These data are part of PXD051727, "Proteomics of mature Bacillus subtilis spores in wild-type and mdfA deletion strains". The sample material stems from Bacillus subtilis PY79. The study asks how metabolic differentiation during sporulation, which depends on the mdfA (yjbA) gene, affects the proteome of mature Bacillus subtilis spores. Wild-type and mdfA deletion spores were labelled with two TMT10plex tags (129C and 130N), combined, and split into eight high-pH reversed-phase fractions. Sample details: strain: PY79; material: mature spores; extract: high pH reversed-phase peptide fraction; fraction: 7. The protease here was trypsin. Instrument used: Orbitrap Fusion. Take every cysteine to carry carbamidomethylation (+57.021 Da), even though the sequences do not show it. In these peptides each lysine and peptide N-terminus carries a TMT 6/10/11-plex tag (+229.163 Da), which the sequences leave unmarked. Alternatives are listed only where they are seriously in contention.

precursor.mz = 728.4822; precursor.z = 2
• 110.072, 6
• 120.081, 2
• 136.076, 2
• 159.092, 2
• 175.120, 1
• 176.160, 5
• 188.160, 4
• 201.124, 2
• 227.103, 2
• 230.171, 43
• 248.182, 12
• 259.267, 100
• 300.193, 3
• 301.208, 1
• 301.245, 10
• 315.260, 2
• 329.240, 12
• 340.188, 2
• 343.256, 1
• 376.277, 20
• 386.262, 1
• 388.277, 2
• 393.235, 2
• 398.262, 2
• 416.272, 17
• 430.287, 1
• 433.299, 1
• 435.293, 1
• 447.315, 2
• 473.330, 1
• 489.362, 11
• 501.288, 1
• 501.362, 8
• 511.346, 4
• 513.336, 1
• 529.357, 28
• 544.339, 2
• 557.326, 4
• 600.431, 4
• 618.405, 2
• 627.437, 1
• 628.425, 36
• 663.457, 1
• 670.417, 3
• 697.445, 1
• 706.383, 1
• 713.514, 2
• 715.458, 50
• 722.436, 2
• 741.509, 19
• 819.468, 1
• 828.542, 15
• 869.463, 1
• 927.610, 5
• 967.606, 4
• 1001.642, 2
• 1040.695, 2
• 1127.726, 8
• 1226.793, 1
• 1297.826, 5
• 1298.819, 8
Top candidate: VSLVLPELK [firm]
Modified residues: only the fixed ones
Elemental formula: C63[13C]8H124N12[15N]2O17
Calculated monoisotopic mass: 1454.9478 Da
Matched intensity: 63%
Cleavages seen: 8 of 8
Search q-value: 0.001
Protein: Glyceraldehyde-3-phosphate dehydrogenase 1 (gapA, P09124)
Protein positions: 216-224
Protein's organism: Bacillus subtilis
Neutral mass: 1454.950 Da
Peptide ends: one end was not made by the enzyme
Peak assignments: int. SL (201.124) | int. PE (227.103) | tag ion (230.171) | int. SLV (300.193) | a1 (301.245) | b1 (329.240) | int. LPE (340.188) | y1 (376.277) | a2 (388.277) | b2-H2O (398.262) | b2 (416.272) | y2 (489.362) | a3 (501.362) | b3-H2O (511.346) | b3 (529.357) | a4 (600.431) | y3 (618.405) | b4 (628.425) | y4-H2O (697.445) | a5 (713.514) | y4 (715.458) | b5 (741.509) | y5 (828.542) | y6 (927.610) | b7 (967.606) | y7 (1040.695) | y8 (1127.726)